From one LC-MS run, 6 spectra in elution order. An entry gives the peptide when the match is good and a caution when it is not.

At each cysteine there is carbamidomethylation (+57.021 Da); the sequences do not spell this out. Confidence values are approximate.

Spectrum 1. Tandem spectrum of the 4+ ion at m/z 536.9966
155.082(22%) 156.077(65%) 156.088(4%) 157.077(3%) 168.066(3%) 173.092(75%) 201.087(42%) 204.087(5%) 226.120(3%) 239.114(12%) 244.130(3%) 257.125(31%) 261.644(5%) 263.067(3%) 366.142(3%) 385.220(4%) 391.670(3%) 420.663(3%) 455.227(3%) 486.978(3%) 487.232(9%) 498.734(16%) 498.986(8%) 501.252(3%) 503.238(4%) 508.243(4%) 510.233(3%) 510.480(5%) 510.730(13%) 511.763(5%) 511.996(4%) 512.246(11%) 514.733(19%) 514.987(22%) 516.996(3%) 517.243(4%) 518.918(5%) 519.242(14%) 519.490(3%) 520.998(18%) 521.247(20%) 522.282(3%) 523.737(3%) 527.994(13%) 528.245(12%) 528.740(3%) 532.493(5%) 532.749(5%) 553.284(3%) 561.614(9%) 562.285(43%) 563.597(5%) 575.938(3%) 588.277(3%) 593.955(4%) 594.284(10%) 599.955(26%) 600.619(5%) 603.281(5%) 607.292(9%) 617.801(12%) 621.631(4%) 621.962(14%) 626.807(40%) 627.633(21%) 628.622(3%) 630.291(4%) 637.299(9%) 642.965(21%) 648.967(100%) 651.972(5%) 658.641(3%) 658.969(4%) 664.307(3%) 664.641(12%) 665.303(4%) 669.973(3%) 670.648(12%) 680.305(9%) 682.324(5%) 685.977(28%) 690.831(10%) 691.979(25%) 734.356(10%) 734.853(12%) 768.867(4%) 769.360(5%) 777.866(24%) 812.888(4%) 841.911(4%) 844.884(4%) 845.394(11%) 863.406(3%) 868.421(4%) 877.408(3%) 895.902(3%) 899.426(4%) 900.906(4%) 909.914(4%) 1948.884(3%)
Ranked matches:
#1 AEM(ox)DKSSQETQRSEHKTH: almost certain, 99%
Fragment ions:
156.08	y(1)
257.13	y(2)
385.22	y(3)
522.28	y(4)
261.64	y(4)^2+
511.76	y(8)^2+
562.29	y(9)^2+
626.81	y(10)^2+
690.83	y(11)^2+
734.36	y(12)^2+
777.87	y(13)^2+
518.92	y(13)^3+
841.91	y(14)^2+
561.61	y(14)^3+
899.43	y(15)^2+
599.96	y(15)^3+
648.97	y(16)^3+
486.98	y(16)^4+
691.98	y(17)^3+
201.09	b(2)
630.29	b(16)^3+
239.11	y(2)-18
553.28	y(9)-18^2+
617.80	y(10)-18^2+
682.32	y(11)-17^2+
768.87	y(13)-18^2+
769.36	y(13)-17^2+
173.09	a(2)
521.00	prec-64^4+
532.49	prec-18^4+
244.13	internal-DK
521.25	prec-64^4+ M+1
532.75	prec-18^4+ M+1
734.85	y(12)^2+ M+1

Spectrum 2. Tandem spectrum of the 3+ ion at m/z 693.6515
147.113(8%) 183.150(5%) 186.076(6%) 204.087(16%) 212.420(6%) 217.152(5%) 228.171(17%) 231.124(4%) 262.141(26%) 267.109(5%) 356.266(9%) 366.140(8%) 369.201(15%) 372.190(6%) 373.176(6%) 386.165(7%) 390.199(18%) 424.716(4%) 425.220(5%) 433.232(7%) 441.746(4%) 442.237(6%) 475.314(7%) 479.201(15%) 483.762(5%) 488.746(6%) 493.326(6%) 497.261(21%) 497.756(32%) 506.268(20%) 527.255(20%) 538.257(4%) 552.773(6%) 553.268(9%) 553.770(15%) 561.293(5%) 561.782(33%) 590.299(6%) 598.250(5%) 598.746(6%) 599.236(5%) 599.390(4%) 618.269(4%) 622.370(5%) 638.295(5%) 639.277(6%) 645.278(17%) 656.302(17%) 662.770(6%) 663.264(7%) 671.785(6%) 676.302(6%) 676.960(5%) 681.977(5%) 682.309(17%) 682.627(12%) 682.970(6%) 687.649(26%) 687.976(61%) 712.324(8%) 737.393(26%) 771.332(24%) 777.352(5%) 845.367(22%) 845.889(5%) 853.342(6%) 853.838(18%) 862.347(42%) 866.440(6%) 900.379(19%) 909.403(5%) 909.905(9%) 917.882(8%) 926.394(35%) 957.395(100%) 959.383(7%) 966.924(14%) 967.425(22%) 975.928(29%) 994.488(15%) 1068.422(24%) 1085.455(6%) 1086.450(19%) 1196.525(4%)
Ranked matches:
#1 KVKHEDQ(deam)QQGEDEHQDK: about even, 55%
#2 KVKHEDQQ(deam)QGEDEHQDK: less likely, 35%
#3 KVKHEDQQQ(deam)GEDEHQDK: less likely, 5%
The fragments leave the site open.
Fragment ions for the leading candidate:
147.11	y(1)
262.14	y(2)
390.20	y(3)
527.26	y(4)
656.30	y(5)
771.33	y(6)
386.17	y(6)^2+
900.38	y(7)
957.40	y(8)
479.20	y(8)^2+
1085.46	y(9)
671.79	y(11)^2+
862.35	y(14)^2+
926.39	y(15)^2+
975.93	y(16)^2+
228.17	b(2)
356.27	b(3)
493.33	b(4)
622.37	b(5)
737.39	b(6)
369.20	b(6)^2+
866.44	b(7)
994.49	b(8)
497.76	b(8)^2+
561.78	b(9)^2+
590.30	b(10)^2+
712.32	b(12)^2+
909.40	b(15)^2+
966.92	b(16)^2+
372.19	y(3)-18
373.18	y(3)-17
638.30	y(5)-18
639.28	y(5)-17
1068.42	y(9)-17
598.25	y(10)-18^2+
598.75	y(10)-17^2+
662.77	y(11)-18^2+
663.26	y(11)-17^2+
853.34	y(14)-18^2+
853.84	y(14)-17^2+
917.88	y(15)-17^2+
967.43	y(16)-17^2+
475.31	b(4)-18
424.72	b(7)-18^2+
488.75	b(8)-18^2+
552.77	b(9)-18^2+
553.27	b(9)-17^2+
687.65	prec-18^3+
687.98	prec-17^3+
267.11	internal-HE
909.91	b(15)^2+ M+1

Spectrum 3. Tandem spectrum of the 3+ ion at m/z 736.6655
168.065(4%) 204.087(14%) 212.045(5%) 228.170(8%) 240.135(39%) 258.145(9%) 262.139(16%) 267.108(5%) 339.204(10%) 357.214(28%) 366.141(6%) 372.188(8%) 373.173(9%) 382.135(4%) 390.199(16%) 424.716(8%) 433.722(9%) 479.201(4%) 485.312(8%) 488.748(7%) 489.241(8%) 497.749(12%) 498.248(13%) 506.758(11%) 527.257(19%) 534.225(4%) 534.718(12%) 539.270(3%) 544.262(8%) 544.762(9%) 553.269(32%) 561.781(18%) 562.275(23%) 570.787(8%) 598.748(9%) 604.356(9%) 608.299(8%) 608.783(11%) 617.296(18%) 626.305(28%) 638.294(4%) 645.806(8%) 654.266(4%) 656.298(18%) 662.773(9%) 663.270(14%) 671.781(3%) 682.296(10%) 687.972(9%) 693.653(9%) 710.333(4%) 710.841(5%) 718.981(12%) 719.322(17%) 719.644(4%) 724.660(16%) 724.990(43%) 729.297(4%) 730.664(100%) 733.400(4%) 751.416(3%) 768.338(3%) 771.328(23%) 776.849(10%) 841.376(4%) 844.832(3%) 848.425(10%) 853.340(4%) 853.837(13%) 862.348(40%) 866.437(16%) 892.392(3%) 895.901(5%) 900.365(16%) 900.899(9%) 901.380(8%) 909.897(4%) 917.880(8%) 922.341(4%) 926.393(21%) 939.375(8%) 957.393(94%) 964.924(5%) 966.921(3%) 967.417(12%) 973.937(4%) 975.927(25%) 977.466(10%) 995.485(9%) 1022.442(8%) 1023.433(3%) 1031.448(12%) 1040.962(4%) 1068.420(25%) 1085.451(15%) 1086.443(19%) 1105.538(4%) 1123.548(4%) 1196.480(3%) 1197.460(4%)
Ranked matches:
#1 EKVKHEDQ(deam)QQGEDEHQDK: highly likely, 90%
#2 EKVKHEDQQ(deam)QGEDEHQDK: less likely, 5%
The fragments leave the site open.
Fragment ions for the leading candidate:
262.14	y(2)
390.20	y(3)
527.26	y(4)
656.30	y(5)
771.33	y(6)
900.37	y(7)
957.39	y(8)
479.20	y(8)^2+
1085.45	y(9)
671.78	y(11)^2+
729.30	y(12)^2+
862.35	y(14)^2+
926.39	y(15)^2+
975.93	y(16)^2+
693.65	y(17)^3+
258.15	b(2)
357.21	b(3)
485.31	b(4)
751.42	b(6)
866.44	b(7)
433.72	b(7)^2+
995.49	b(8)
498.25	b(8)^2+
1123.55	b(9)
562.28	b(9)^2+
626.31	b(10)^2+
719.32	b(12)^2+
776.85	b(13)^2+
841.38	b(14)^2+
909.90	b(15)^2+
973.94	b(16)^2+
1031.45	b(17)^2+
372.19	y(3)-18
373.17	y(3)-17
638.29	y(5)-18
939.38	y(8)-18
1068.42	y(9)-17
534.23	y(9)-18^2+
534.72	y(9)-17^2+
1196.48	y(10)-17
598.75	y(10)-17^2+
662.77	y(11)-18^2+
663.27	y(11)-17^2+
853.34	y(14)-18^2+
853.84	y(14)-17^2+
917.88	y(15)-17^2+
966.92	y(16)-18^2+
967.42	y(16)-17^2+
240.14	b(2)-18
339.20	b(3)-18
604.36	b(5)-18
733.40	b(6)-18
848.43	b(7)-18
424.72	b(7)-18^2+
977.47	b(8)-18
489.24	b(8)-18^2+
1105.54	b(9)-18
553.27	b(9)-18^2+
617.30	b(10)-18^2+
645.81	b(11)-18^2+
710.33	b(12)-18^2+
768.34	b(13)-17^2+
900.90	b(15)-18^2+
901.38	b(15)-17^2+
964.92	b(16)-18^2+
1022.44	b(17)-18^2+
730.66	prec-18^3+
228.17	internal-KV
267.11	internal-HE
382.14	internal-HED
710.84	b(12)-18^2+ M+1

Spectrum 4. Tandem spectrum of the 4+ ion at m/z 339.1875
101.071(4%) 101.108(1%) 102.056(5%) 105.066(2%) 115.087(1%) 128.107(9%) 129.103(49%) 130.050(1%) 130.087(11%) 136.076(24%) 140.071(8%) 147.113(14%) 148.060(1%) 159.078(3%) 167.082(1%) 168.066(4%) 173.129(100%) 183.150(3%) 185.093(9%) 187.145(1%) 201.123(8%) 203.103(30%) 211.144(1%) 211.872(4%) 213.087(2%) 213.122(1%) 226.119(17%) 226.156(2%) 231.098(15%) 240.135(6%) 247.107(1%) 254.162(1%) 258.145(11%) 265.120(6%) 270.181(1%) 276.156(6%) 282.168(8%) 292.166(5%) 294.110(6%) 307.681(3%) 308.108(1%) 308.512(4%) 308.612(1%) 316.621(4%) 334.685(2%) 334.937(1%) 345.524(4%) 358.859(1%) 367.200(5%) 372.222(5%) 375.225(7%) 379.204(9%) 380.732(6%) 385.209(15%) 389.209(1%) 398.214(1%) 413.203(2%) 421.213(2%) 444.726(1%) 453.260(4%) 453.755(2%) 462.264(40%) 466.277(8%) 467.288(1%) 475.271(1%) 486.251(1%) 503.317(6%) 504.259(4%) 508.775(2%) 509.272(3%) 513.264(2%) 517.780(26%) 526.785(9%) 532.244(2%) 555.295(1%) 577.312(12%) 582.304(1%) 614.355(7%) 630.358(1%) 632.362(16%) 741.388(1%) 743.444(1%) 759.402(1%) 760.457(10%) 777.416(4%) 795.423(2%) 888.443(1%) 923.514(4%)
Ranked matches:
#1 SITEYKQ(deam)KVEK: almost certain, 99%
Fragment ions:
147.11	y(1)
276.16	y(2)
375.23	y(3)
503.32	y(4)
632.36	y(5)
760.46	y(6)
380.73	y(6)^2+
923.51	y(7)
462.26	y(7)^2+
308.51	y(7)^3+
526.79	y(8)^2+
577.31	y(9)^2+
385.21	y(9)^3+
201.12	b(2)
129.10	y(1)-18
130.09	y(1)-17
258.15	y(2)-18
614.36	y(5)-18
307.68	y(5)-18^2+
372.22	y(6)-17^2+
453.26	y(7)-18^2+
453.76	y(7)-17^2+
517.78	y(8)-18^2+
413.20	b(4)-18
173.13	a(2)
334.69	prec-18^4+
203.10	internal-TE-28
213.09	internal-TE-18
231.10	internal-TE
292.17	internal-YK
101.11	K immonium
102.06	E immonium
136.08	Y immonium
334.94	prec-18^4+ M+1

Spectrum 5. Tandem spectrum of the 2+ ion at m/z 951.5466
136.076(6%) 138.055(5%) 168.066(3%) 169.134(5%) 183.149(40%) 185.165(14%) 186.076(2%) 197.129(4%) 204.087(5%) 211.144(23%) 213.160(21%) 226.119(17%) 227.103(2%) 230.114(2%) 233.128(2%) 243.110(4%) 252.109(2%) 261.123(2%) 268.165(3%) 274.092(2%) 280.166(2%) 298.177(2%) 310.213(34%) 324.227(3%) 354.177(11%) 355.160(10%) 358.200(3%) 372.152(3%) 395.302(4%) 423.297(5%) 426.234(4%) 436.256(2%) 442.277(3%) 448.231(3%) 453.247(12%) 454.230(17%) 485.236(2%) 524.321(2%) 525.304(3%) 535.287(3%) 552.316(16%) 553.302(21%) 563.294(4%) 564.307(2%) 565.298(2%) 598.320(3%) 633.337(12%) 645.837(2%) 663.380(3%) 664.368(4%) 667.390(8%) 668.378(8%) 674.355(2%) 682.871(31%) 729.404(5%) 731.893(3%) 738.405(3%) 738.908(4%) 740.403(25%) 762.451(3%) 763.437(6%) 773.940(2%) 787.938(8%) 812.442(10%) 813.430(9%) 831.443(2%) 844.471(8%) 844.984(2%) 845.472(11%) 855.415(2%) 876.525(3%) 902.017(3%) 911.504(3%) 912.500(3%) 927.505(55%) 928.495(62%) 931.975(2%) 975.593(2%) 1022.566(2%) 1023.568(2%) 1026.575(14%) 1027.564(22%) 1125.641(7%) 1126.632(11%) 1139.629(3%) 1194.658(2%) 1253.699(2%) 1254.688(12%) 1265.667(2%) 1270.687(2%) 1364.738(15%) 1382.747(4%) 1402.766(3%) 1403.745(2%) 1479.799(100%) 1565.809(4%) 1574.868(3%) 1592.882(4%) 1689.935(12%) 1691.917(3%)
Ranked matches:
#1 VLPIPQQ(deam)VVPYPQRAVP: more likely than not, 75%
#2 VLPIPQ(deam)QVVPYPQRAVP: less likely, 25%
The fragments leave the site open.
Fragment ions for the leading candidate:
442.28	y(4)
667.39	y(6)
927.51	y(8)
1026.58	y(9)
1125.64	y(10)
1254.69	y(11)
1382.75	y(12)
1479.80	y(13)
740.40	y(13)^2+
1592.88	y(14)
1689.94	y(15)
845.47	y(15)^2+
902.02	y(16)^2+
213.16	b(2)
310.21	b(3)
423.30	b(4)
876.53	b(8)
975.59	b(9)
197.13	y(2)-18
268.17	y(3)-18
813.43	y(7)-17
731.89	y(13)-17^2+
185.17	a(2)
395.30	a(4)
183.15	internal-LP-28
211.14	internal-LP
226.12	internal-PQ
233.13	internal-PY-28
261.12	internal-PY
324.23	internal-LPI
355.16	internal-PQQ(deam)
436.26	internal-PIPQ
454.23	internal-PQQ(deam)V
553.30	internal-PQQ(deam)VV
565.30	internal-PIPQQ(deam)
664.37	internal-PIPQQ(deam)V
136.08	Y immonium

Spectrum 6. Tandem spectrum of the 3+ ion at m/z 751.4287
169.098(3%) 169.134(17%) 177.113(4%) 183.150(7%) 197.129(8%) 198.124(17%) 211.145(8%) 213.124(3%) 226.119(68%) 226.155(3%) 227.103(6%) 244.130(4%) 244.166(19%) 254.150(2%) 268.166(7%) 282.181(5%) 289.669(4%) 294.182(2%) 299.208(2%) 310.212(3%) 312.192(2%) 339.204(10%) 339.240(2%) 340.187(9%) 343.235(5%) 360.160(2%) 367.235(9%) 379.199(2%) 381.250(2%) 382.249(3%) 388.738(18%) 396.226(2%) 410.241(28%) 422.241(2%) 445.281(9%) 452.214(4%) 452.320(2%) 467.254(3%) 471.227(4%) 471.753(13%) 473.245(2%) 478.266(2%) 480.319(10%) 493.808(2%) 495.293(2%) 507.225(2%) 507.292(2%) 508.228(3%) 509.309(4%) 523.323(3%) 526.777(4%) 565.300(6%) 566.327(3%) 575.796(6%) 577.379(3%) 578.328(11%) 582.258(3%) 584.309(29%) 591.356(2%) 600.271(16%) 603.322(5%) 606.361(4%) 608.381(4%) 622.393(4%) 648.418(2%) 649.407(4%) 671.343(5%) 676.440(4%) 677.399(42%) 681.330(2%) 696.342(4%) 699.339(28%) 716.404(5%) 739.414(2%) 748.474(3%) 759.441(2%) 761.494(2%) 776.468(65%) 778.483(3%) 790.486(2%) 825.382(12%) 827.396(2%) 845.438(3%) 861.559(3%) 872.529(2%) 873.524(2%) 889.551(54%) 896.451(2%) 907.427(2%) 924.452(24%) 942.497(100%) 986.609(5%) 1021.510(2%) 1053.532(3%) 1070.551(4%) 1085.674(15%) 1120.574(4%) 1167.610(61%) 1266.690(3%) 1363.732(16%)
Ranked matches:
#1 PLAQPAVVLPVPQPEIMEVPK: almost certain, 99%
Fragment ions:
244.17	y(2)
343.24	y(3)
603.32	y(5)
716.40	y(6)
845.44	y(7)
942.50	y(8)
471.75	y(8)^2+
1070.55	y(9)
1167.61	y(10)
584.31	y(10)^2+
1266.69	y(11)
1363.73	y(12)
211.15	b(2)
282.18	b(3)
410.24	b(4)
507.29	b(5)
578.33	b(6)
677.40	b(7)
776.47	b(8)
889.55	b(9)
986.61	b(10)
1085.67	b(11)
226.16	y(2)-18
1053.53	y(9)-17
526.78	y(9)-18^2+
575.80	y(10)-17^2+
759.44	b(8)-17
872.53	b(9)-17
183.15	a(2)
649.41	a(7)
748.47	a(8)
861.56	a(9)
169.10	internal-PA
169.13	internal-PV-28
197.13	internal-PV
198.12	internal-QP-28
226.12	internal-QP
227.10	internal-PE
268.17	internal-PAV
294.18	internal-PVP
310.21	internal-VLP
340.19	internal-PEI
360.16	internal-MEV
367.24	internal-PAVV
396.23	internal-QPAV
422.24	internal-PVPQ
452.21	internal-PQPE
471.23	internal-PEIM
473.25	internal-IMEV
480.32	internal-PAVVL
565.30	internal-PQPEI
600.27	internal-PEIME
696.34	internal-PQPEIM
699.34	internal-PEIMEV

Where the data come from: The sample comes from Homo sapiens. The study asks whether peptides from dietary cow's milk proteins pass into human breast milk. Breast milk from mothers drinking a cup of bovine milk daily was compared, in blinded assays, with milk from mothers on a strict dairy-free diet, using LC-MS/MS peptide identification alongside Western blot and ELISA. Conditions of this sample: material: breast milk. MS2 fragmentation method: HCD.